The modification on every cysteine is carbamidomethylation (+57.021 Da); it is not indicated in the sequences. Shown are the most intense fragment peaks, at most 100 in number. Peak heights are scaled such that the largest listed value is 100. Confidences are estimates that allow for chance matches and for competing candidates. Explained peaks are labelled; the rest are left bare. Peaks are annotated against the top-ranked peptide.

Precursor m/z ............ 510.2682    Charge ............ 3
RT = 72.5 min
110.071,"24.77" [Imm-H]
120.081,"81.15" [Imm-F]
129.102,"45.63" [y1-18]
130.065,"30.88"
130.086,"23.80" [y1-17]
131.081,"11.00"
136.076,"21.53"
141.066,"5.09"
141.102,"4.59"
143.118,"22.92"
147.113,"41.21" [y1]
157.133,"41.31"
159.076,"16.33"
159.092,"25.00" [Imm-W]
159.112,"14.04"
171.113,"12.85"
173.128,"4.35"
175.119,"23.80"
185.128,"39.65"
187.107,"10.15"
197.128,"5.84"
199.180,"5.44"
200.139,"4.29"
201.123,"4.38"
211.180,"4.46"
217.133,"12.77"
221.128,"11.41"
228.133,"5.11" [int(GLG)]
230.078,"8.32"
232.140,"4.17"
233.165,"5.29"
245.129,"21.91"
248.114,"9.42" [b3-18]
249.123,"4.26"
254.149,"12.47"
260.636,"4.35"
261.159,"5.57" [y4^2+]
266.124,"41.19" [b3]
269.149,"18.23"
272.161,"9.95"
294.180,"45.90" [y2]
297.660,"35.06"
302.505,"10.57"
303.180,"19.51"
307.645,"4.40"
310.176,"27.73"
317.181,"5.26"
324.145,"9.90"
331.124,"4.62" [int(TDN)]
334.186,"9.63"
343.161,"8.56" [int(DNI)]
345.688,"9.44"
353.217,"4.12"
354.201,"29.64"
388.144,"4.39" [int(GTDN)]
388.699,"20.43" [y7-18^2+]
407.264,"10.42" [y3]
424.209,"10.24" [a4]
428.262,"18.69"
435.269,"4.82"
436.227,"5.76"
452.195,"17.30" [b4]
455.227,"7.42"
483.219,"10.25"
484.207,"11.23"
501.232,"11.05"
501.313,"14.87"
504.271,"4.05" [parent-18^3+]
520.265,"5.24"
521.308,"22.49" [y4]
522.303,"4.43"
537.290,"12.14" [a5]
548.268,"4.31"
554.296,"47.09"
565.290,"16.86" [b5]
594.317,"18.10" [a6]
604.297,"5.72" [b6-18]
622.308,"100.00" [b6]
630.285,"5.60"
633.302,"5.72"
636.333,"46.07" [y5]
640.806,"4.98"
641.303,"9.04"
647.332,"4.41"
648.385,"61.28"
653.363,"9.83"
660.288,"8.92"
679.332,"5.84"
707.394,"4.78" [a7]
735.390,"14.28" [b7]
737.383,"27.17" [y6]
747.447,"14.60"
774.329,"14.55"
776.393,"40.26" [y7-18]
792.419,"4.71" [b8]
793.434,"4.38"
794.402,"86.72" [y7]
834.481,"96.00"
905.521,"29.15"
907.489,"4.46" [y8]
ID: GAHWLGLGTDNIFK - 99%
Modified residues: none | Formula: C71H105N19O19 | Calculated mass: 1527.7834 Da | Mass error: -0.4 ppm | Backbone bonds with an ion: 11 of 13 | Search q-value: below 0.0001 | Residues the ladder does not order: G1-H3
Probable second peptide in the scan: LASVFNLVR [z=2] - y1 at 175.119, b2 at 185.128, b3 at 272.161, y4 at 501.313, y5 at 648.385, y6 at 747.447, y7 at 834.481, y8 at 905.521

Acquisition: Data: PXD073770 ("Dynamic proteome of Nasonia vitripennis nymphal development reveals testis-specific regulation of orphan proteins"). The material is from Nasonia vitripennis. The enzyme used for digestion was trypsin. Data were collected on Q Exactive HF.